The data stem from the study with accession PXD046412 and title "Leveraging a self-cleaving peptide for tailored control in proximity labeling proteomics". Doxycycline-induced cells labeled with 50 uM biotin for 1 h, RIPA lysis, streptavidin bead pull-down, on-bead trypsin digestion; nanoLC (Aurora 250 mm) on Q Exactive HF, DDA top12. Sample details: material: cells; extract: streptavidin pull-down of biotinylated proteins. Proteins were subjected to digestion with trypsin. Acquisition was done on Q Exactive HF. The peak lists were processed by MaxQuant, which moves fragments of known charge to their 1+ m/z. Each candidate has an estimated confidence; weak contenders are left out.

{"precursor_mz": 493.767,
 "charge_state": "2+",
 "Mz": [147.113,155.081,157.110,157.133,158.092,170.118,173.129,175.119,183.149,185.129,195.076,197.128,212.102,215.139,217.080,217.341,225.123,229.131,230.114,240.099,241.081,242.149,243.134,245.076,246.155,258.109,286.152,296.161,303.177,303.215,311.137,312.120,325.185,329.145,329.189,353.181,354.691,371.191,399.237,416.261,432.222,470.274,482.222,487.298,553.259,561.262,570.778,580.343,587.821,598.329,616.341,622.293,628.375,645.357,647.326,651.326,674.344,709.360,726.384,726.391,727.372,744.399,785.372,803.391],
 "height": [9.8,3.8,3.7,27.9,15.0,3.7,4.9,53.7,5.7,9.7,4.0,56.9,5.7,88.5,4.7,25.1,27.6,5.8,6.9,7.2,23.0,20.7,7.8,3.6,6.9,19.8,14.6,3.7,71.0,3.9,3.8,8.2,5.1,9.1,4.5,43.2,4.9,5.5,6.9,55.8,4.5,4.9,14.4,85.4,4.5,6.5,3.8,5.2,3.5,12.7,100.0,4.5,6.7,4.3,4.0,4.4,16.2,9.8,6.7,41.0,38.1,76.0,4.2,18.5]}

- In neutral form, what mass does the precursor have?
  985.519 Da, where the mass equals 2 times (m/z − 1.00728).

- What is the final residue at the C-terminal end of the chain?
  R, that is, arginine.

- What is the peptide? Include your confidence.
  ELQEALGAR - high, 99%

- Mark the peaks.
  y1 at 175.119, y2 at 246.155, y3 at 303.177, y4 at 416.261, y5 at 487.298, y6 at 616.341, y7 at 744.399, b2 at 243.134, b3 at 371.191, y1-18 at 157.110, y1-17 at 158.092, y2-17 at 229.131, y3-17 at 286.152, y4-17 at 399.237, y5-17 at 470.274, y6-18 at 598.329, y7-18 at 726.391, y7-17 at 727.372, b2-18 at 225.123, b3-18 at 353.181, b4-18 at 482.222, b5-18 at 553.259, a2 at 215.139, AL-28 internal at 157.133, AL internal at 185.129, QE-28 internal at 230.114, QE-18 internal at 240.099, LQ internal at 242.149, QE internal at 258.109, QEA-18 internal at 311.137, QEA internal at 329.145

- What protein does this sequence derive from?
  Synemin (SYNM, O15061), residues 119 to 127.

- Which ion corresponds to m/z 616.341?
  m/z 616.341 represents y6, namely the last 6 residues (EALGAR), charge 1+.

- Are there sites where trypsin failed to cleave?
  There are none.